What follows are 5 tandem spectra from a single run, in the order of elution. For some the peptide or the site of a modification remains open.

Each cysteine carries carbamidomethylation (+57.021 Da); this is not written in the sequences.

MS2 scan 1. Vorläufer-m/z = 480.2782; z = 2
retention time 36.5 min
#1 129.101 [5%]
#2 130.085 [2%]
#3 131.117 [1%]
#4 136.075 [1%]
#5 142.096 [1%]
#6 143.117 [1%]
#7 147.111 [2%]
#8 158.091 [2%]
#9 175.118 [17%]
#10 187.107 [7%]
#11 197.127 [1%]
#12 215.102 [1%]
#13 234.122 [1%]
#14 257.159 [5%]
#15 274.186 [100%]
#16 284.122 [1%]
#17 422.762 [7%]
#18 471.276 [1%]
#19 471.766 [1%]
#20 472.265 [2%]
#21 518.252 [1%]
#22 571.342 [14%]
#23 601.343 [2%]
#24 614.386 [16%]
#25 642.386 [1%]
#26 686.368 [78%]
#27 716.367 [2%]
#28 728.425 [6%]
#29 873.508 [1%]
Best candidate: unassigned

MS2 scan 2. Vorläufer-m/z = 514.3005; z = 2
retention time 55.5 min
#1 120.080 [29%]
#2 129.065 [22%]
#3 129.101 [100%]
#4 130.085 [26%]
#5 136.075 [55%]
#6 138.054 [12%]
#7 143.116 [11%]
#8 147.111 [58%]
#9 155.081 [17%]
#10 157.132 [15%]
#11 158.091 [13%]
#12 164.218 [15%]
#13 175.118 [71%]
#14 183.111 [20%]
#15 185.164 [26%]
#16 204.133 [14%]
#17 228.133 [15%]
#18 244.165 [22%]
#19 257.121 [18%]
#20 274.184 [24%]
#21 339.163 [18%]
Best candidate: no reliable match

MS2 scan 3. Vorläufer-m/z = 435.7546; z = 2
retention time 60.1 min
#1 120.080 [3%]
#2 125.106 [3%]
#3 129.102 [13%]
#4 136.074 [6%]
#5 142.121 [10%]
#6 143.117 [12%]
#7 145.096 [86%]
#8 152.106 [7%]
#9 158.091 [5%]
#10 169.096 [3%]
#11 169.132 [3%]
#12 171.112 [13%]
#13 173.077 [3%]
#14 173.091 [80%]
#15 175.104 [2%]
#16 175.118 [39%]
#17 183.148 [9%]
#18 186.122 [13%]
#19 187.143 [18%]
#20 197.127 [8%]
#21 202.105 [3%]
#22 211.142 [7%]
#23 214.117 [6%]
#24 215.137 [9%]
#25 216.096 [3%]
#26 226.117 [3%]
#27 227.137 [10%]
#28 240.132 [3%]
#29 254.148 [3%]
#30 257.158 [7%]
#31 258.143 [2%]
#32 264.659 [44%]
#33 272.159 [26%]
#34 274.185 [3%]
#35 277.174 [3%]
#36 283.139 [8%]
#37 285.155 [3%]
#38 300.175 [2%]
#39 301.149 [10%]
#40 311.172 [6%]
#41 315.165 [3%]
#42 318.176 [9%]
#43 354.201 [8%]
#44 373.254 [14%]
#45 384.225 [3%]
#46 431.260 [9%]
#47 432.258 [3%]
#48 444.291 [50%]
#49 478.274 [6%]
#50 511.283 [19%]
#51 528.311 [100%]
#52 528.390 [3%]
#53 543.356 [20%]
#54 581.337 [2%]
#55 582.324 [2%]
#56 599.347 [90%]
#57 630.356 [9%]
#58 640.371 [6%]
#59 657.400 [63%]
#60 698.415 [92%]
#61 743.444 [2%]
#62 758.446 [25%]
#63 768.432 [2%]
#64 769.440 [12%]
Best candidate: no confident match

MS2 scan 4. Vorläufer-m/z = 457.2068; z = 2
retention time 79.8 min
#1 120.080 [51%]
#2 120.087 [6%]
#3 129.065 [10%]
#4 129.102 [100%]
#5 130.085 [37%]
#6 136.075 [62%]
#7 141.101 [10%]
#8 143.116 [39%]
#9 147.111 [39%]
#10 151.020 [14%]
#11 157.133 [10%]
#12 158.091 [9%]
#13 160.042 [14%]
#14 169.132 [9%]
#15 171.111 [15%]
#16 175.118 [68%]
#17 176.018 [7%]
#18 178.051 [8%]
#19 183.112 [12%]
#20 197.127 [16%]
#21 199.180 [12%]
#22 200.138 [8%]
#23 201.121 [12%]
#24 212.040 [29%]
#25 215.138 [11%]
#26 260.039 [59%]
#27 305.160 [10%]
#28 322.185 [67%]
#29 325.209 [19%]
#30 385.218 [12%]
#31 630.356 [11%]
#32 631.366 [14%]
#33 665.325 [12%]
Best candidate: unassigned

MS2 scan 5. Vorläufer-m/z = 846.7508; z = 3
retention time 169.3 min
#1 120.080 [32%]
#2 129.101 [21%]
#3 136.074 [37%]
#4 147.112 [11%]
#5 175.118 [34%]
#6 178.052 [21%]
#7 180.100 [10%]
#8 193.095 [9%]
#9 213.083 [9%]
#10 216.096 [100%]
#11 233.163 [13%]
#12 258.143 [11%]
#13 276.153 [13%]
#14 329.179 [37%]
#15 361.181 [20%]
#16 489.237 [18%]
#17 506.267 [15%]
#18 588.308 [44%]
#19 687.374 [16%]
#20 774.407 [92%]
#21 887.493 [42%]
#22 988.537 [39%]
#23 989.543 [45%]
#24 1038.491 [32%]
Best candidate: SQVFSTAADGQTQVEIKVCQGER
ID confidence: toss-up
Identified fragments: {"175.118": "y1", "361.181": "y3", "489.237": "y4", "216.096": "b2", "329.179": "internal TQV", "120.080": "immonium F"}

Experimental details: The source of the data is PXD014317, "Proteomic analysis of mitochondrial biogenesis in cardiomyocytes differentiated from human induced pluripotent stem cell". Organisms in this study: Homo sapiens and Mus musculus. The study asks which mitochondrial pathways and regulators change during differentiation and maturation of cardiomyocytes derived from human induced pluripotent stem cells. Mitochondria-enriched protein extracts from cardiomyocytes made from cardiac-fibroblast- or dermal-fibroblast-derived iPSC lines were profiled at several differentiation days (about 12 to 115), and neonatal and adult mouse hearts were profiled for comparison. Isolated mitochondria lysed in 4% SDS Tris buffer; 15 µg protein run on SDS-PAGE, whole lane excised, in-gel trypsin digestion, C18 desalting; LC-MS/MS on Q Exactive. The sample: material: iPSC-derived cardiomyocytes; time: day 40 of differentiation; extract: mitochondria-enriched protein extract. Digest: trypsin. Run on Q Exactive.